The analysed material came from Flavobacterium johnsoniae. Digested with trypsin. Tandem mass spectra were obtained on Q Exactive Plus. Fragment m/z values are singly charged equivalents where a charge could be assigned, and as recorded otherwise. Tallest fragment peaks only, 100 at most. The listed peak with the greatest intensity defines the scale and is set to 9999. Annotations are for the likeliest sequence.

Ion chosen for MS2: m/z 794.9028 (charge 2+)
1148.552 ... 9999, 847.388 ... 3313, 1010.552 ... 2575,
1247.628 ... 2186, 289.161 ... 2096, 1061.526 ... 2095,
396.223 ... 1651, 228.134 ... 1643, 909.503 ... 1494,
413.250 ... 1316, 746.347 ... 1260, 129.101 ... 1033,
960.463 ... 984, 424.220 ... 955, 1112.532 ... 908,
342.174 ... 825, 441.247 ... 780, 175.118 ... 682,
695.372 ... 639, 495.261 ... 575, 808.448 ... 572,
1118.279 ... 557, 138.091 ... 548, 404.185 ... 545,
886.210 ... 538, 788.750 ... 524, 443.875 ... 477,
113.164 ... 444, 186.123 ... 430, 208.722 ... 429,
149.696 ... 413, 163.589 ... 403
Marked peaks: 175.118 y1 +R, 289.161 y2 +N, 404.185 y3 +D, 746.347 y6 +NID, 847.388 y7 +T, 960.463 y8 +L, 1061.526 y9 +T, 1148.552 y10 +S, 1247.628 y11 +V, 228.134 b3 +GGL, 342.174 b4 +N, 441.247 b5 +V, 424.220 b5-NH3, 413.250 a5
Possible sequences:
* GGLNVSTLTNIDDNR | almost certain
Theoretical neutral mass: 1587.7853 Da
Matched intensity: 67%
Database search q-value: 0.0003
Species: Flavobacterium johnsoniae
Order taken from the database: G1-L3, N10-D12